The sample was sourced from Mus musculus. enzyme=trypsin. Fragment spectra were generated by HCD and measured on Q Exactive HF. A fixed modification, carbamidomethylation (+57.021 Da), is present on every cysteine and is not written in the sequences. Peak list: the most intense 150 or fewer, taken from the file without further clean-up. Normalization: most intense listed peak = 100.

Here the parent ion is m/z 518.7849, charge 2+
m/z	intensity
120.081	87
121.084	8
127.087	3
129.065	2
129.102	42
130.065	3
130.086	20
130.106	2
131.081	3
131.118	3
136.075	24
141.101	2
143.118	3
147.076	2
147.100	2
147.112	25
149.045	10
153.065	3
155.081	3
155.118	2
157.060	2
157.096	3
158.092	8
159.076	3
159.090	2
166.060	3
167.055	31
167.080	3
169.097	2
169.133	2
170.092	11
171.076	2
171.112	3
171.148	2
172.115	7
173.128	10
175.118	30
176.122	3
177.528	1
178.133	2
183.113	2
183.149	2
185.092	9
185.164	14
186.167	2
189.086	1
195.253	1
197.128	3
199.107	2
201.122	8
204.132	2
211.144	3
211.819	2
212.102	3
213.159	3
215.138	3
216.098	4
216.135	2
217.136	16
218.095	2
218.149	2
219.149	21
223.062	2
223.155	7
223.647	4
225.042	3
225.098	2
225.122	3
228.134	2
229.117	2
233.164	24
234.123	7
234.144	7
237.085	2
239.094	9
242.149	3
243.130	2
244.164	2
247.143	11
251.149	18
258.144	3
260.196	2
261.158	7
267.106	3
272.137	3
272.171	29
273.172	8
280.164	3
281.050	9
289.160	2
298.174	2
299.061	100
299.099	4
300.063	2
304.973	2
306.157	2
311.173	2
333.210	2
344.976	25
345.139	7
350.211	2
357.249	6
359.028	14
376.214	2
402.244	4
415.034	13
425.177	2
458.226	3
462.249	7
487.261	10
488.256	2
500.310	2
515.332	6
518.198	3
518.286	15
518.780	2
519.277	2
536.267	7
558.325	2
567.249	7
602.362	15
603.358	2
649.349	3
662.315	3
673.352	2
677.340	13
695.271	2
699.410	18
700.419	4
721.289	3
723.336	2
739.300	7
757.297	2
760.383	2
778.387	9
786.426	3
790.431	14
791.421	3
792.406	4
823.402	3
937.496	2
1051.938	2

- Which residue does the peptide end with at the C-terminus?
  It is lysine (K).

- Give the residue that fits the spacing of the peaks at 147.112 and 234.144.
  Spacing 87.032 -> serine (S), residue mass 87.032.

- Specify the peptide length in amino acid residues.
  A total of 9 residues.

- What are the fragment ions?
  - imm(F), 120.081
- y1-18, 129.102
- y1, 147.112
- a2, 219.149
- y1-17, 130.086
- y7, 790.431
- y6, 677.340
- b2, 247.143
- imm(F) M+1, 121.084
- y2, 234.144
- internal SQE, 345.139
- y4, 462.249
- internal LSQE, 458.226
- y1-18 M+1, 130.106
- y8, 937.496
- y2-18, 216.135
- y3, 333.210

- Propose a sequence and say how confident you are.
  VFLSQEVSK (prob. 99%)

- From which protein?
  Sperm-associated antigen 5 (Spag5, Q7TME2), residues 1085 to 1093.